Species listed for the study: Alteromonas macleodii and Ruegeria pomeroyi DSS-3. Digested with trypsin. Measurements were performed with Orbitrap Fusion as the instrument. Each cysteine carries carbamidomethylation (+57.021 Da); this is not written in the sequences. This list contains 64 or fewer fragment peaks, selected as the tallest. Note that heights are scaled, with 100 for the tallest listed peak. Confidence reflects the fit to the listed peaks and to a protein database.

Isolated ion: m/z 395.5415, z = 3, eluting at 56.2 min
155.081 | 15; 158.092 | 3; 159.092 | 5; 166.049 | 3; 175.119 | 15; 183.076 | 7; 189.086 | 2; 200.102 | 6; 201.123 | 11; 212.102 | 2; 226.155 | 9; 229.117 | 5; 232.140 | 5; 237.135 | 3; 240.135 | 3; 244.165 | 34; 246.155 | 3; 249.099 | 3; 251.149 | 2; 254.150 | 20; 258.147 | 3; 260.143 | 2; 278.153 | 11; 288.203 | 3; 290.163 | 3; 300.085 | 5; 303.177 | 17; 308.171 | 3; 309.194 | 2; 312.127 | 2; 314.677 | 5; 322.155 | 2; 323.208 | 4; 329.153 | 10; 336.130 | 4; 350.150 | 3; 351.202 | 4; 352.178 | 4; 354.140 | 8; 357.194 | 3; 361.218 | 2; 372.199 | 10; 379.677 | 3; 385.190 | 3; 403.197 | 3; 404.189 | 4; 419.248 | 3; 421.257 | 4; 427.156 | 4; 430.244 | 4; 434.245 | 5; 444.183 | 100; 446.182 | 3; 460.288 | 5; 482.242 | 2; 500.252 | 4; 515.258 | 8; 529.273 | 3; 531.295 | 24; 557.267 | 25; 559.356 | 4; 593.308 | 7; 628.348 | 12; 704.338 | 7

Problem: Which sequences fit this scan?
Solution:
1) RGDDLPPGVMK (99%)

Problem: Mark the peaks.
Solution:
mz,ion
254.150,PGV internal
260.143,y2-H2O+
278.153,y2+
312.127,b3-NH3+
314.677,y6++
329.153,b3+
351.202,PPGV internal
385.190,PGVM internal
427.156,b4-NH3+
434.245,y4+
444.183,b4+
482.242,PPGVM internal
529.273,a5+
531.295,y5+
557.267,b5+
628.348,y6+